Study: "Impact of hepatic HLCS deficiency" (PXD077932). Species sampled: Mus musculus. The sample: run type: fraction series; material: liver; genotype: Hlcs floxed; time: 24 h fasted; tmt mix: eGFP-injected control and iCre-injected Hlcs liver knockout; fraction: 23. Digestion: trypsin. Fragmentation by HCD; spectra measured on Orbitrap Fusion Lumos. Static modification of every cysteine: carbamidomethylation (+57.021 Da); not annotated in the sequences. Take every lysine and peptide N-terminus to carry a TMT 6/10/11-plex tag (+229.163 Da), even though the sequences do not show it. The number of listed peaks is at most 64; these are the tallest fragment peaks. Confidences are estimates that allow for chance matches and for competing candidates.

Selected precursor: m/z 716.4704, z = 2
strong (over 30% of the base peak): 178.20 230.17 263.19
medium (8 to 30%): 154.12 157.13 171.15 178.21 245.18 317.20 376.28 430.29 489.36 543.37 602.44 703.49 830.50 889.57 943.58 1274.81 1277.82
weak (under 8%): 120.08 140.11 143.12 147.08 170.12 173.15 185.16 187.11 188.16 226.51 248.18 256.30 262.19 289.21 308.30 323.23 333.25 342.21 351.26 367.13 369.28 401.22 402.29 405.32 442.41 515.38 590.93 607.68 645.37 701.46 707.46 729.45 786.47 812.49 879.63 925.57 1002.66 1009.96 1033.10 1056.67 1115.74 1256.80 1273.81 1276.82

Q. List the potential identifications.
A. SLIWTLLK, secure, 99%

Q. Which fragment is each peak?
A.
230.17 tag ion
289.21 a1
317.20 b1
376.28 y1
401.22 int(IWT)
402.29 a2
430.29 b2
489.36 y2
515.38 a3
543.37 b3
602.44 y3
701.46 a4
703.49 y4
707.46 prec-H2O²⁺
729.45 b4
812.49 b5-H2O
830.50 b5
889.57 y5
925.57 b6-H2O
943.58 b6
1002.66 y6
1056.67 b7
1115.74 y7

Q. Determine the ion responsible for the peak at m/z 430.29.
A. Assignment for m/z 430.29: b2, i.e. the first 2 residues (SL), charge 1+.

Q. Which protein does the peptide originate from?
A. Oxysterol-binding protein-related protein 8 (Osbpl8, B9EJ86), residues 405 to 412.

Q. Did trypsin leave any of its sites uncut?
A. No missed cleavages.